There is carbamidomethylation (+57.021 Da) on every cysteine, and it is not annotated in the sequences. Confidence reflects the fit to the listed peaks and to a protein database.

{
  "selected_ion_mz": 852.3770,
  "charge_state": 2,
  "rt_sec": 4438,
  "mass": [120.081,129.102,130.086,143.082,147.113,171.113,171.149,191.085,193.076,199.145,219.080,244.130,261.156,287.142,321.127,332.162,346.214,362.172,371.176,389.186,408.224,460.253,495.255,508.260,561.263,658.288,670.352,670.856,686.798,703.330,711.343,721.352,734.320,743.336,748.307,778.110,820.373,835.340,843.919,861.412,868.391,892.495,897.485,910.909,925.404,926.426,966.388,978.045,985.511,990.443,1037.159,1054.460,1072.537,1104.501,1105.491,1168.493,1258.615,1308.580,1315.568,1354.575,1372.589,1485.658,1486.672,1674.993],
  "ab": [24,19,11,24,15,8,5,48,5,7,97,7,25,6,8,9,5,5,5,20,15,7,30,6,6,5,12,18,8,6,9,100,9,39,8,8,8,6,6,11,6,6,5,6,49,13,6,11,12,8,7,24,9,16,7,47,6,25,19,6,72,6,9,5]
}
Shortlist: {"SMIGFNEGM[Oxidation]PESFNK": "high, 99%"}
Elemental formula: C73H110N18O25S2 | Calculated mass: 1702.7331 Da | Share of listed intensity explained: 78% | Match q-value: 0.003 | Protein: Uncharacterized protein (WBGene00104946, A0A8R1YFW3) | Protein positions: 3317-3331 | Observed mass: 1702.739 Da | Specificity: one end was not made by the enzyme
What each peak is: {"721.352": "y6", "219.080": "b2", "1372.589": "y12", "925.404": "y8", "191.085": "a2", "1168.493": "y10", "743.336": "y13++", "495.255": "y4", "261.156": "y2", "1308.580": "y12-CH4SO", "120.081": "imm F", "1054.460": "y9", "389.186": "b4", "129.102": "y1-H2O", "1315.568": "y11", "1104.501": "y10-CH4SO", "408.224": "y3", "147.113": "y1", "861.412": "y8-CH4SO", "130.086": "y1-NH3", "1486.672": "y13 M+1", "734.320": "y13-H2O++", "711.343": "y13-CH4SO++", "332.162": "b3", "820.373": "precursor-CH4SO++", "686.798": "y12++", "171.113": "internal-IG", "244.130": "y2-NH3", "868.391": "y7", "966.388": "b9-NH3", "1485.658": "y13", "703.330": "y6-H2O", "1354.575": "y12-H2O", "658.288": "y11++", "371.176": "b4-H2O"}

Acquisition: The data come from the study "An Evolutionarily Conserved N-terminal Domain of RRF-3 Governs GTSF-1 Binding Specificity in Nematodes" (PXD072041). Species listed for the study: Caenorhabditis briggsae and Pristionchus pacificus. Sample details: material: whole animals (gravid adults); genotype: wild type; treatment: IgG control (rabbit IgG); time: adult; extract: immunoprecipitation. Enzyme used for proteolysis: trypsin. The spectra come from Q Exactive Plus, and fragmentation was by HCD.